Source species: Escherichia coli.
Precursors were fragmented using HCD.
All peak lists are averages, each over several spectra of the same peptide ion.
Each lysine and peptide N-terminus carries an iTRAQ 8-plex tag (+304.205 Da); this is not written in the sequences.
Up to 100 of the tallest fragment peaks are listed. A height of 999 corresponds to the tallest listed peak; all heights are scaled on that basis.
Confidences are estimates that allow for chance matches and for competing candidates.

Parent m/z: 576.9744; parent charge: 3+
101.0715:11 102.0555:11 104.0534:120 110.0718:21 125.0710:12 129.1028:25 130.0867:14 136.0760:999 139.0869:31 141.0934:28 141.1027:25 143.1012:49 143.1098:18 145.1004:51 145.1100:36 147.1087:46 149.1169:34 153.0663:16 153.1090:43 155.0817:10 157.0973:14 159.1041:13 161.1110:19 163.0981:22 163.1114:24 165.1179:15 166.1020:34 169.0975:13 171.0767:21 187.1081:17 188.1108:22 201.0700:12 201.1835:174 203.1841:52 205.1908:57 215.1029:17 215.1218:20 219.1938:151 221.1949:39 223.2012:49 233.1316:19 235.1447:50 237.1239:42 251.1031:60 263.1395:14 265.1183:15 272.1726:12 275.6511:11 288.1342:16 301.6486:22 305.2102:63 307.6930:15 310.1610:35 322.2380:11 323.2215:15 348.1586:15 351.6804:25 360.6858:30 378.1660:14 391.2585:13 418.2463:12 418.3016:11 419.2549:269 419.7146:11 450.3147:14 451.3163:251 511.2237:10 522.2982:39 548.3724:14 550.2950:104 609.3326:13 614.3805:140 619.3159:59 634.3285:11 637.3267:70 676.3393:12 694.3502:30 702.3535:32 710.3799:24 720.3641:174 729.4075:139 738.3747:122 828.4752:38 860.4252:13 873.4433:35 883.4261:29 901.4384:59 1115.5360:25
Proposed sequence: NMSTYVDYK (0.99)
Elemental formula: C63[13C]14H121N17[15N]2O23S
Labelled peaks: 136.0760 Imm-Y; 419.2549 b(1); 451.3163 y(1); 720.3641 b(4)-H2O; 614.3805 y(2); 729.4075 y(3); 738.3747 b(4); 104.0534 Imm-M; 550.2950 b(2); 637.3267 b(3); 305.2102 cleaved tag; 901.4384 b(5); 619.3159 b(3)-H2O; 235.1447 YV-CO internal; 237.1239 TY-CO internal; 522.2982 a(2); 828.4752 y(4); 873.4433 a(5); 883.4261 b(5)-H2O; 1115.5360 b(7); 710.3799 a(4); 215.1029 VD internal; 187.1081 VD-CO internal; 307.6930 y(2)^2; 265.1183 TY internal; 378.1660 YVD internal; 263.1395 YV internal; 609.3326 a(3); 391.2585 a(1)